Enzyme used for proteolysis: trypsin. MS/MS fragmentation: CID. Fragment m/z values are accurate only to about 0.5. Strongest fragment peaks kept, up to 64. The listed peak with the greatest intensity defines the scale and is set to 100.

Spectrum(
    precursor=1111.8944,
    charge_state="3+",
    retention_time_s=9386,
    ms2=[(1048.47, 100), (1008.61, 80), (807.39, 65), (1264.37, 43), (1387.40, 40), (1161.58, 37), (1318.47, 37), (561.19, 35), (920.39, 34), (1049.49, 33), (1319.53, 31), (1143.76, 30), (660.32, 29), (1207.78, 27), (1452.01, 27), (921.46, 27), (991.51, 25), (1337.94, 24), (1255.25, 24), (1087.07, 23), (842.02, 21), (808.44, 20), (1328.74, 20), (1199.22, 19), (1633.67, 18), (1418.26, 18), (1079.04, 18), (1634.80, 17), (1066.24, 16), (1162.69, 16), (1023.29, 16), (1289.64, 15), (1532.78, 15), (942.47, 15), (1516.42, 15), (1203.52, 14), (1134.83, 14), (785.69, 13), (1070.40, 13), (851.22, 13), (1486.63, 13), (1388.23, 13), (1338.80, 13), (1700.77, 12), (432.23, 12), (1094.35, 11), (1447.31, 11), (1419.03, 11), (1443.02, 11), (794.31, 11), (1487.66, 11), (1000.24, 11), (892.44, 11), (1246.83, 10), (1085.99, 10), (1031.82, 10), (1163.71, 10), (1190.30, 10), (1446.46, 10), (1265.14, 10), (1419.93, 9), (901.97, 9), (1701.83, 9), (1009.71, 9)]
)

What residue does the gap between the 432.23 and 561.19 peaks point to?
They sit 128.96 apart, and that matches glutamate (E) (residue mass 129.04).

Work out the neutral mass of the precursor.
3332.661 Da [(m/z − 1.00728) × 3].

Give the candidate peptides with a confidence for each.
DLTLGGKEQNFDPATITNEQLGALFVEEQR, 99%

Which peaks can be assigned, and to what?
432.23 -> y3 | 561.19 -> y4 | 660.32 -> y5 | 794.31 -> b15²⁺ | 807.39 -> y6 | 808.44 -> y6 isotope | 842.02 -> b16-H2O²⁺ | 851.22 -> b16²⁺ | 892.44 -> b17-H2O²⁺ | 920.39 -> y7 | 942.47 -> b9 | 991.51 -> y8 | 1008.61 -> y18²⁺ | 1023.29 -> b19²⁺ | 1048.47 -> y9 | 1049.49 -> y9 isotope | 1066.24 -> y19²⁺ | 1087.07 -> b20²⁺ | 1143.76 -> b21²⁺ | 1161.58 -> y10 | 1162.69 -> y10 isotope | 1203.52 -> b11 | 1207.78 -> b23²⁺ | 1255.25 -> b24-H2O²⁺ | 1264.37 -> b24²⁺ | 1289.64 -> y11 | 1318.47 -> b12 | 1319.53 -> b12 isotope | 1328.74 -> b25-H2O²⁺ | 1337.94 -> b25²⁺ | 1387.40 -> b26²⁺ | 1446.46 -> y26²⁺ | 1452.01 -> b27²⁺ | 1486.63 -> b14 | 1487.66 -> b14 isotope | 1516.42 -> b28²⁺ | 1532.78 -> y13 | 1633.67 -> y14 | 1634.80 -> y14 isotope | 1700.77 -> b16 | 1701.83 -> b16 isotope

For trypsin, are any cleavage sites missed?
Yes; the enzyme missed 1, after K7.

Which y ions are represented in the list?
y3, y4, y5, y6, y7, y8, y9, y10, y11, y13, y14, y18, y19 and y26.